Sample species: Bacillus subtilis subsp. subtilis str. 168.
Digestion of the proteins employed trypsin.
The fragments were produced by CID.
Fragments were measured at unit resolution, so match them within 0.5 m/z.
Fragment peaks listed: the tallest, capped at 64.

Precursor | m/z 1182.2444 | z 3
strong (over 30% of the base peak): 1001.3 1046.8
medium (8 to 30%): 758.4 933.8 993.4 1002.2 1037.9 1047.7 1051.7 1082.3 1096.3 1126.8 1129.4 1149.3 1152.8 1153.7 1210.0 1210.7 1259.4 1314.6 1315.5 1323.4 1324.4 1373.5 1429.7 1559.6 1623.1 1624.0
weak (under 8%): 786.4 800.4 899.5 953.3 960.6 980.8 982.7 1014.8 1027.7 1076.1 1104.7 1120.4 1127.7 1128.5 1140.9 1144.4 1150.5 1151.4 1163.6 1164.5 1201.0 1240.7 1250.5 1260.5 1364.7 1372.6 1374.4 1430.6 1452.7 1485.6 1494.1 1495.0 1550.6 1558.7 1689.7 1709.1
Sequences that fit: {"WLEEELVQVNPDPESREEEQ[+0.9840]FSDLLTRQK": 0.75, "WLEEELVQVNPDPESR[+0.9840]EEEQFSDLLTRQK": 0.05}
These differ only in where the modification sits.
Peak annotations for the leading candidate:
758.4 y(6)
800.4 b(6)
899.5 b(7)
960.6 y(8)
1027.7 b(8)
1046.8 y(17)++
1104.7 y(18)++
1126.8 b(9)
1127.7 b(9) 13C
1240.7 b(10)
1373.5 y(23)++
1429.7 y(24)++
1452.7 b(12)
1624.0 y(13)